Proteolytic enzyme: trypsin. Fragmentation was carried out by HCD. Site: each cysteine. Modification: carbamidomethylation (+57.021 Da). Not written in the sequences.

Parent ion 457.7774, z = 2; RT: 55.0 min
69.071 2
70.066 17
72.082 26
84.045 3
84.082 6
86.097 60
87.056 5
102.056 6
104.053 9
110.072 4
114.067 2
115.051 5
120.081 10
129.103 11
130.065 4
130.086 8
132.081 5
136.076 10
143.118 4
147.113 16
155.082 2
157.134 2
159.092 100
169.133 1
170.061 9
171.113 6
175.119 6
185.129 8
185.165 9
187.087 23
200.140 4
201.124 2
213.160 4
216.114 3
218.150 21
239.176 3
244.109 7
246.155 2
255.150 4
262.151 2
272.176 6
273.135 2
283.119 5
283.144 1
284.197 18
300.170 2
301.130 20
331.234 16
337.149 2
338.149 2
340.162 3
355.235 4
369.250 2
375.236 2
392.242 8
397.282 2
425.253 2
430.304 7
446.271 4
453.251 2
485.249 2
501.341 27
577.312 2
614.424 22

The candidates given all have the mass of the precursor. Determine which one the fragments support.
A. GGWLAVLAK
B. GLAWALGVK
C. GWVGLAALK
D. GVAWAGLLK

The answer is GGWLAVLAK, option A.

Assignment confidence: firm, 99%
Annotated peaks:
mz,ion
159.092,imm(W)
86.097,imm(L/I)
501.341,y5+
72.082,imm(V)
614.424,y6+
218.150,y2+
301.130,b3+
284.197,internal LAV
147.113,y1+
331.234,y3+
129.103,y1-H2O+
185.165,internal VL-CO
185.129,internal LA
130.086,y1-NH3+
392.242,y7-NH3++
244.109,internal GW
430.304,y4+
171.113,internal AV
84.082,imm(K-NH3)
272.176,internal WL-CO
87.056,a2+
115.051,b2+
283.119,b3-H2O+
355.235,internal AVLA
213.160,internal VL
143.118,internal AV-CO
200.140,y2-H2O+
216.114,internal GW-CO
273.135,a3+
300.170,internal WL
157.134,internal LA-CO
397.282,internal LAVL
201.124,y2-NH3+
485.249,b5+